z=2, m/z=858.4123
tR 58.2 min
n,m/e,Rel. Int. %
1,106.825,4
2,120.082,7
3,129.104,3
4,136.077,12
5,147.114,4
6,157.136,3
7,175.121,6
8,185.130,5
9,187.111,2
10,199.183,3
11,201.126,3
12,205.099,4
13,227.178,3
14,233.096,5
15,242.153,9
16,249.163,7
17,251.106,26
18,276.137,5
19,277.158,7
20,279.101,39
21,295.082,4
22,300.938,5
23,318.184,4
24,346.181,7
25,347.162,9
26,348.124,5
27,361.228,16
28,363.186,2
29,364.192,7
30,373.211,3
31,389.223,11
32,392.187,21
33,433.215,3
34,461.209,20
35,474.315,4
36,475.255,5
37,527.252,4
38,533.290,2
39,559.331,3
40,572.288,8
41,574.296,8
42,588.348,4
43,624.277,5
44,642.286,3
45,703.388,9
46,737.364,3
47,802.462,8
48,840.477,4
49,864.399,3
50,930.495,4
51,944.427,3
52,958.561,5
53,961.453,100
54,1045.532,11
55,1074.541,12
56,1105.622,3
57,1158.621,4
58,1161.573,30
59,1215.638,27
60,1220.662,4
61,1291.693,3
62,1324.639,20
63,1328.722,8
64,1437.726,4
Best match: N[Deamidated]YLYSIPYEYYAR (secure, 98%)
PTMs: deamidation on N1
Elemental formula: C83H110N16O24
Monoisotopic mass: 1714.7879 Da
Intensity explained: 54%
Bonds covered: 8 of 12
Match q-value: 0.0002
Order not fixed by the main ion series: N1-Y2, Y8-E9, Y10-A12
Peaks accounted for: 136.077 is imm(Y), 175.121 is y1, 201.126 is SI internal, 249.163 is YL-CO internal, 251.106 is a2, 277.158 is YL internal, 279.101 is b2, 364.192 is a3, 392.187 is b3, 572.288 is y4, 624.277 is b5-H2O, 642.286 is b5, 737.364 is b6-H2O, 864.399 is y6, 944.427 is y7-NH3, 961.453 is y7, 1074.541 is y8, 1161.573 is y9, 1324.639 is y10, 1437.726 is y11

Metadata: Sample conditions: material: bacterial cells; medium: meat simulation medium; time: exponential growth phase. Proteins were subjected to digestion with trypsin. Setup: Q Exactive HF-X, HCD.